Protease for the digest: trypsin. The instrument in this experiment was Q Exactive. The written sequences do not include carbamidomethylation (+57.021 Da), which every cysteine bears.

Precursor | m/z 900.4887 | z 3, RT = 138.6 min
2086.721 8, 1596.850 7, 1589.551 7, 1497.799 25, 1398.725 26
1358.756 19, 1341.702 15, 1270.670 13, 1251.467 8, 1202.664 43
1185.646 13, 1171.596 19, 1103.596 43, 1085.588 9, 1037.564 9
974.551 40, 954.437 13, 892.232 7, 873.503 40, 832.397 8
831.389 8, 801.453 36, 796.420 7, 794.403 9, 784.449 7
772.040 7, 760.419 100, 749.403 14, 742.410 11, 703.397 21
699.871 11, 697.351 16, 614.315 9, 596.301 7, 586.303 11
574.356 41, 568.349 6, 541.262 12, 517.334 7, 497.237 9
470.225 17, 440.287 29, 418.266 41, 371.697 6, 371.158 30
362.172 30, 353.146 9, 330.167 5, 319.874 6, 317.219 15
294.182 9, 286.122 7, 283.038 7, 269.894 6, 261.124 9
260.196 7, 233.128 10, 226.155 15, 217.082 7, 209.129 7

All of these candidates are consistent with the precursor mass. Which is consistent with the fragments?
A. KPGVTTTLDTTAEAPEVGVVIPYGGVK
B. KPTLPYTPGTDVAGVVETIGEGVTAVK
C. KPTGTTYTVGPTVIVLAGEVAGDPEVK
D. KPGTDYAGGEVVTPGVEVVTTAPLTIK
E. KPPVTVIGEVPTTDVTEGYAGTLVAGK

Result: B, KPTLPYTPGTDVAGVVETIGEGVTAVK.

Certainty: near certain
Identified fragments: y3 317.22, y4 418.27, y5 517.33, y6 574.36, y7 703.40, y8 760.42, y9 873.50, y10 974.55, y11 1103.60, y12 1202.66, y14 1358.76, b2 226.16, b4 440.29, b7 801.45, b11 1171.60, b11++ 586.30, b12 1270.67, b13 1341.70, b14 1398.73, b14++ 699.87, b15 1497.80, b15++ 749.40, b16 1596.85, y8-H2O 742.41, y11-H2O 1085.59, y12-NH3 1185.65, b2-NH3 209.13, internal TD 217.08, internal PY-CO 233.13, internal PY 261.12, internal VET 330.17, internal PYT 362.17, internal PGTD 371.16, internal PGTDV 470.23, internal PGTDVA 541.26